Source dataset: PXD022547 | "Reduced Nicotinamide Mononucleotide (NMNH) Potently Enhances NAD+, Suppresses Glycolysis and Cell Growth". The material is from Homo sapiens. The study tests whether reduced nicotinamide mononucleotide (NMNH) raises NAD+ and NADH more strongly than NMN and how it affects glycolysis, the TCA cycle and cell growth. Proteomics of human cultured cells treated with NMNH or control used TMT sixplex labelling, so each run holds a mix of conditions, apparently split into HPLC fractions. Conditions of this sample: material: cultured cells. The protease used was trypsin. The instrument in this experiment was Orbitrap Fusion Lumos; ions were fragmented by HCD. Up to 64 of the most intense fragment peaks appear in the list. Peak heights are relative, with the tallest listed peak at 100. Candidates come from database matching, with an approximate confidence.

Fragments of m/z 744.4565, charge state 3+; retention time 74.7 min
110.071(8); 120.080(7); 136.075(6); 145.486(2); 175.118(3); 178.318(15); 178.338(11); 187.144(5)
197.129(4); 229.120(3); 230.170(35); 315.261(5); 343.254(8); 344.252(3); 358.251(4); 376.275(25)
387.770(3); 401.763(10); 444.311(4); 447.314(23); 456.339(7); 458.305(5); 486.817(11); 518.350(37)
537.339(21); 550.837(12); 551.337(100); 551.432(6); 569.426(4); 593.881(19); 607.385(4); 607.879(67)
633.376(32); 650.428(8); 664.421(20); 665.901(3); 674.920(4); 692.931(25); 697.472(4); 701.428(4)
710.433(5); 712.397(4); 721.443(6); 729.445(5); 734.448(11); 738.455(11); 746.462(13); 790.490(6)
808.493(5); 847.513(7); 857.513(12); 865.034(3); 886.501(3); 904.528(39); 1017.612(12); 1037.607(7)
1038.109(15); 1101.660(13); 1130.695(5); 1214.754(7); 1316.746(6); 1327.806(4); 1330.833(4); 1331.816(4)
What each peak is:
376.275 y1+ +K[+229.1629]
447.314 y2+ +A
518.350 y3+ +A
633.376 y4+ +N[+0.9840]
746.462 y5+ +L
847.513 y6+ +T
904.528 y7+ +G
1017.612 y8+ +I
1130.695 y9+ +L
358.251 b2++ +[+229.1629]-K[+229.1629]Q
401.763 b3++ +S
458.305 b4++ +L
486.817 b5++ +G
1101.660 b6+ +E
551.337 b6++
1214.754 b7+ +L
607.879 b7++
664.421 b8++ +I
692.931 b9++ +G
857.513 b12++ +TLN[+0.9840]
697.472 b2-H2O+
734.448 b10-H2O++
738.455 precursor-H2O+++
229.120 int(LN[+0.9840])
230.170 whole tag
Best candidate: [+229.1629]-K[+229.1629]QSLGELIGTLN[+0.9840]AAK[+229.1629]
Estimated confidence: confident
Could also be: nothing close
Modified residues: a TMT 6/10/11-plex tag on the N-terminus, a TMT 6/10/11-plex tag on K1, deamidation on N12 and a TMT 6/10/11-plex tag on K15
Precursor mass error: -1.3 ppm
Cleavages seen: 13 of 14
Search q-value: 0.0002
Organism: Homo sapiens
Neutral mass: 2230.348 Da
Residues whose order the peaks leave open: K1-Q2